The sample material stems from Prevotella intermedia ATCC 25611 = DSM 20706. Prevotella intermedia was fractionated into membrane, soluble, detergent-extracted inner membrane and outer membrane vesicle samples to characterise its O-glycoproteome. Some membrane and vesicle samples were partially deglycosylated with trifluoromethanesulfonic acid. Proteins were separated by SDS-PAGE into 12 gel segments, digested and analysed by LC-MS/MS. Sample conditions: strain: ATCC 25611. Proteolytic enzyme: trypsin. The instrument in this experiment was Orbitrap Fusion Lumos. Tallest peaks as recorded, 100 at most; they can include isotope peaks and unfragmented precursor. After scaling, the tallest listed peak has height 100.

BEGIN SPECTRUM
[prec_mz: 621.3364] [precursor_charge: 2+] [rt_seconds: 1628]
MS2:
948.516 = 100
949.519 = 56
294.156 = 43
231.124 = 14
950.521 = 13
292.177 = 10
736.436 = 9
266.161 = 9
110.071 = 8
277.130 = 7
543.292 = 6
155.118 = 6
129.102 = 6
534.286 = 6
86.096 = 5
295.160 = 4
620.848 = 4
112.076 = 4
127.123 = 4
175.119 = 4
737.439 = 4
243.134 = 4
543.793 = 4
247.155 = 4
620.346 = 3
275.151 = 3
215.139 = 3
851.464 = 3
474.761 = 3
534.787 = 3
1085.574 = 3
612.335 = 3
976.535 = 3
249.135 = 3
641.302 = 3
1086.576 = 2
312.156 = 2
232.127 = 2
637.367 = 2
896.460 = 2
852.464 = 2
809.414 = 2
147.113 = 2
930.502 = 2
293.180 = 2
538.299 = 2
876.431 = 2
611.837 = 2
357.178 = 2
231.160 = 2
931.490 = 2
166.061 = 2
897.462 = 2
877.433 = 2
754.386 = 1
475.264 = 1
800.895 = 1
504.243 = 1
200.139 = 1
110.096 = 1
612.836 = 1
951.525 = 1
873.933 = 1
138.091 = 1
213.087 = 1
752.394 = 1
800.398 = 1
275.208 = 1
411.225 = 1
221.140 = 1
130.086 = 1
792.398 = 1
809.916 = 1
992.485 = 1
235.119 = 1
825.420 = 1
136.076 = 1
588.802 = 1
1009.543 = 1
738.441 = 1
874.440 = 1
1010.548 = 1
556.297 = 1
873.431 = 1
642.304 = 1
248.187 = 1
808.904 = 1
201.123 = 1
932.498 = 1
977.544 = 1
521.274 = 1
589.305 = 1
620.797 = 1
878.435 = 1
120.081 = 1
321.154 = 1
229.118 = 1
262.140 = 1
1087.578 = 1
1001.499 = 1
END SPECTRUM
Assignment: K[Formyl]HPDVVYSLR (90%)
Mods: formylation on K1
Formula: C56H88N16O16
Monoisotopic mass: 1240.6564 Da
Precursor error: +1.5 ppm
Residues whose order the peaks leave open: Y7-L9
Marked peaks:
- 86.096: L/I immonium
- 110.071: H immonium
- 129.102: a1+
- 136.076: Y immonium
- 175.119: y1+
- 201.123: int. SL
- 213.087: int. PD
- 235.119: int. HP
- 266.161: a2+
- 277.130: b2-NH3+
- 294.156: b2+
- 295.160: b2+ isotope
- 312.156: int. PDV
- 411.225: int. PDVV
- 474.761: y8++
- 475.264: y8++ isotope
- 521.274: y4-NH3+
- 538.299: y4+
- 543.292: y9++
- 543.793: y9++ isotope
- 612.335: parent-H2O++
- 612.836: parent-H2O++ isotope
- 637.367: y5+
- 736.436: y6+
- 737.439: y6+ isotope
- 738.441: y6+ 2nd isotope
- 851.464: y7+
- 852.464: y7+ isotope
- 930.502: y8-H2O+
- 931.490: y8-NH3+
- 932.498: y8-NH3+ isotope
- 948.516: y8+
- 949.519: y8+ isotope
- 950.521: y8+ 2nd isotope
- 951.525: y8+ 3rd isotope
- 1085.574: y9+
- 1086.576: y9+ isotope
- 1087.578: y9+ 2nd isotope